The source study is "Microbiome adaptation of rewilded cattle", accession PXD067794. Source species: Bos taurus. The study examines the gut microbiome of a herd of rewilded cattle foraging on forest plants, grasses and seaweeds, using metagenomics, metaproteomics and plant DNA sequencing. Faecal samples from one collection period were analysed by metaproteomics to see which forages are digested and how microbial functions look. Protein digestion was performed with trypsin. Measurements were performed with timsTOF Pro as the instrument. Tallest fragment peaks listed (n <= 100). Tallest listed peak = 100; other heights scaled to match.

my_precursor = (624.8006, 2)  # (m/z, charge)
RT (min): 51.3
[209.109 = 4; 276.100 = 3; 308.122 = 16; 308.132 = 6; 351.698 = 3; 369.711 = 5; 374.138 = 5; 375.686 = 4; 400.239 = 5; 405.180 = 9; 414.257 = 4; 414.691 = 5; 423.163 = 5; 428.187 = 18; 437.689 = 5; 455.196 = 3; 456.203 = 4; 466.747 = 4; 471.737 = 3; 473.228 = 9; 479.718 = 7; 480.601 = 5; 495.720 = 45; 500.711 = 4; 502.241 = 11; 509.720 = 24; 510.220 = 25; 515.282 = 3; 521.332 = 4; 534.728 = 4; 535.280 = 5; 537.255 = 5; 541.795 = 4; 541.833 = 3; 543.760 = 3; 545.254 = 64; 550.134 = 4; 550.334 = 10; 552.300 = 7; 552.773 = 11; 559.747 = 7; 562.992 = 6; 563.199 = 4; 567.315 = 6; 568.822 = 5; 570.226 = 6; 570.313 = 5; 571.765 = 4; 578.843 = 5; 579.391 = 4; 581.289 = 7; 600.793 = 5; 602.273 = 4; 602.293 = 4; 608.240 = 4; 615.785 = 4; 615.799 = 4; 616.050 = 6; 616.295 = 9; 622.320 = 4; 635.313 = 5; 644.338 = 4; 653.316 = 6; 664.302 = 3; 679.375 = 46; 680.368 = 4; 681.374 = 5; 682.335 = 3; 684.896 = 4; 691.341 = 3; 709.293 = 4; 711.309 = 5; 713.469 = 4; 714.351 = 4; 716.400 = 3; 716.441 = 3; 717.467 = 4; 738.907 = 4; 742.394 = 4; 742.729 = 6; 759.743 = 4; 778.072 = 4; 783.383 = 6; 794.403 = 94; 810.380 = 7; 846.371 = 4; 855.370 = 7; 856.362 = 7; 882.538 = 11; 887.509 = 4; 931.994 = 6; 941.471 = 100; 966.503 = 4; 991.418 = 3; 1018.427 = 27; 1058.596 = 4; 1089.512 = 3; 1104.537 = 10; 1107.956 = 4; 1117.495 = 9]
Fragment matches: 550.33 y4; 679.38 y5; 794.40 y6; 941.47 y7; 1104.54 y8; 552.77 y8++; 581.29 y9++; 308.12 b3; 455.20 b4; 570.23 b5; 855.37 b7; 428.19 b7++; 1018.43 b8; 509.72 b8++; 1117.50 b9; 543.76 y8-H2O++; 500.71 b8-H2O++; 615.80 p-H2O++; 616.30 p-NH3++; 510.22 b8++ iso1
Putative peptide: SGYFDERYVL, very strong, 99%
PTMs: none
Theoretical neutral mass: 1247.5823 Da
Matched intensity: 47%
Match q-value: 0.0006
Order not fixed by the main ion series: none